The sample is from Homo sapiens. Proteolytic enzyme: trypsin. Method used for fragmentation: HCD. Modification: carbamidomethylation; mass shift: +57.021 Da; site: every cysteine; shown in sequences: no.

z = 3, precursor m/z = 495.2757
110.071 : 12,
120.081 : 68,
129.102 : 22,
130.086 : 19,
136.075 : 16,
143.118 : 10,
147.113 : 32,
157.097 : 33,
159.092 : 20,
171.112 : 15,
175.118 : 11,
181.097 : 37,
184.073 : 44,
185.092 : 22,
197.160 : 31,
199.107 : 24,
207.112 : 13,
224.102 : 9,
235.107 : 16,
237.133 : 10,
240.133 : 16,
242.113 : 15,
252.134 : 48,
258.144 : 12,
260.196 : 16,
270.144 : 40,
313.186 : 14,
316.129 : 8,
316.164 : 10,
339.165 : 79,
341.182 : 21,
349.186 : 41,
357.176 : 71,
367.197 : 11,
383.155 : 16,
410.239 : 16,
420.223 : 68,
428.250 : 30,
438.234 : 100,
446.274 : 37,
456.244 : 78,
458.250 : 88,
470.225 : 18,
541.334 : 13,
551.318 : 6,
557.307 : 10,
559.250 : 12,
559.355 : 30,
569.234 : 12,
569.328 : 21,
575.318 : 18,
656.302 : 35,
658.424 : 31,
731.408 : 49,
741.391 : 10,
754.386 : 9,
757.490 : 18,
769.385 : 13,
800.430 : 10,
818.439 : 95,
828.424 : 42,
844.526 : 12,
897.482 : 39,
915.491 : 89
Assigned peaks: 147.113 -> y1, 260.196 -> y2, 446.274 -> y3, 575.318 -> y4, 731.408 -> y6, 818.439 -> y7, 915.491 -> y8, 458.250 -> y8^2, 199.107 -> b2, 270.144 -> b3, 357.176 -> b4, 456.244 -> b5, 569.328 -> b6, 129.102 -> y1-H2O, 130.086 -> y1-NH3, 557.307 -> y4-H2O, 800.430 -> y7-H2O, 897.482 -> y8-H2O, 181.097 -> b2-H2O, 252.134 -> b3-H2O, 339.165 -> b4-H2O, 438.234 -> b5-H2O, 551.318 -> b6-H2O, 171.112 -> a2, 428.250 -> a5, 541.334 -> a6, 157.097 -> GV internal, 185.092 -> PS internal, 224.102 -> PSG-H2O internal, 240.133 -> ASV-H2O internal, 242.113 -> PSG internal, 258.144 -> ASV internal, 316.129 -> EW internal, 341.182 -> PSGV internal, 470.225 -> PSGVE internal, 656.302 -> PSGVEW internal, 159.092 -> W immonium
ID: PTASVIPSGVEWIK
Certainty: 0.99
PTMs: none | Mass error: -2.0 ppm | Share of listed intensity explained: 69% | Observed mass: 1482.805 Da